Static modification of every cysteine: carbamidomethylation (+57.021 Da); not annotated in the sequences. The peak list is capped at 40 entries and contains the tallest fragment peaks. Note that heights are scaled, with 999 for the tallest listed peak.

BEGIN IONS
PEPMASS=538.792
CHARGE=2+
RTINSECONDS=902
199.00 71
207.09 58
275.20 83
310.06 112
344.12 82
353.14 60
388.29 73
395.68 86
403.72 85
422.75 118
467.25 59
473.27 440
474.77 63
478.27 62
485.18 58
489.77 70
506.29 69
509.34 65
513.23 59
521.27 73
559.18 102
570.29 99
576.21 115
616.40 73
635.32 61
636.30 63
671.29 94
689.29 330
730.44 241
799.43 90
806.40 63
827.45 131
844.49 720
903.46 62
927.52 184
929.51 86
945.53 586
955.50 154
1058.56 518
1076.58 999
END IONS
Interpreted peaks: 275.20 y2; 388.29 y3; 616.40 y5; 730.44 y6; 844.49 y7; 422.75 y7++; 945.53 y8; 473.27 y8++; 576.21 b5; 689.29 b6; 827.45 y7-NH3; 927.52 y8-H2O; 559.18 b5-NH3; 671.29 b6-H2O; 1076.58 parent; 344.12 internal-NND
Match: MTNNDILKK, probability 0.99
Modifications: none | Molecular formula: C45H81N13O15S | Theoretical neutral mass: 1075.5696 Da | Explained intensity: 66% | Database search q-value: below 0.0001 | Precursor neutral mass: 1075.569 Da

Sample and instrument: The sample comes from Flavobacterium johnsoniae. Sample details: medium: CYE medium. Digestion: trypsin. Analysis was carried out on timsTOF Pro.